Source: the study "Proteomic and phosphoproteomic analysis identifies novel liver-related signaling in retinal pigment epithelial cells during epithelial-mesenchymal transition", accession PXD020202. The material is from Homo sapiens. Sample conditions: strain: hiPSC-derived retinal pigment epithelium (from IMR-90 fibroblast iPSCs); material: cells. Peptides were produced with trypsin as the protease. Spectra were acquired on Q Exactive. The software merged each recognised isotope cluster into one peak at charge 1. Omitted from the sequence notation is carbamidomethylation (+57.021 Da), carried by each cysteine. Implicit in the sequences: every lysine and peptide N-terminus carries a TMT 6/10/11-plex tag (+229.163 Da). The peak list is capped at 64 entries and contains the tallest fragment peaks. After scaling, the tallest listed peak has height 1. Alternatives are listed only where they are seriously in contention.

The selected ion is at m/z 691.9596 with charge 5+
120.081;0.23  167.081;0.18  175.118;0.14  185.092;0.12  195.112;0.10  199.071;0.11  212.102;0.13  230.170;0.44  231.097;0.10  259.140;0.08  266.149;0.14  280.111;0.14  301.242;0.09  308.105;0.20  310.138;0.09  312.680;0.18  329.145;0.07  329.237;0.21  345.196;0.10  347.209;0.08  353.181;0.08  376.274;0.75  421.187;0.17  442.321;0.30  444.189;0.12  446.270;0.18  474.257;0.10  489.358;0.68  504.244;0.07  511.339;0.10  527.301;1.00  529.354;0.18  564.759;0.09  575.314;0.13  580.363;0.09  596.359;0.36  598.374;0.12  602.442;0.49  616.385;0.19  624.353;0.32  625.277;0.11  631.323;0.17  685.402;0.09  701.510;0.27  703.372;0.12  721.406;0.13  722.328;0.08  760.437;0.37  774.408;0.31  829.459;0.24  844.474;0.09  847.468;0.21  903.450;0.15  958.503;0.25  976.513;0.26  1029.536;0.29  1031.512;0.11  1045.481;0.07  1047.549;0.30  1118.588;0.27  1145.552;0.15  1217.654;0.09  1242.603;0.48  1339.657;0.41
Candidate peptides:
1. VLSSSGSEAAVPSVCFLVPPPNQEAQEAVTR (confidence 99%)
PTMs: only the fixed ones
Molecular formula: C147[13C]4H244N39[15N]O50S
Precursor error: +0.3 ppm
Backbone bonds with an ion: 20 of 30
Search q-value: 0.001
Observed mass: 3454.762 Da
Stretches of unproven order: S5-G6, P12-P19, A28-T30
Fragment ions:
* 120.081 = imm(F)
* 167.081 = internal PS-H2O
* 175.118 = y1
* 185.092 = internal PS
* 195.112 = internal PP
* 212.102 = internal PN
* 230.170 = cleaved tag
* 259.140 = y2-NH3
* 280.111 = internal CF-CO
* 301.242 = a1
* 308.105 = internal CF
* 329.145 = internal QEA
* 329.237 = b1
* 421.187 = internal CFL
* 442.321 = b2
* 444.189 = internal PSVC
* 446.270 = y4
* 511.339 = b3-H2O
* 529.354 = b3
* 575.314 = y5
* 598.374 = b4-H2O
* 616.385 = b4
* 685.402 = b5-H2O
* 703.372 = y6
* 760.437 = b6
* 774.408 = y7
* 829.459 = b7-H2O
* 847.468 = b7
* 903.450 = y8
* 958.503 = b8-H2O
* 976.513 = b8
* 1029.536 = b9-H2O
* 1031.512 = y9
* 1047.549 = b9
* 1118.588 = b10
* 1145.552 = y10
* 1217.654 = b11
* 1242.603 = y11
* 1339.657 = y12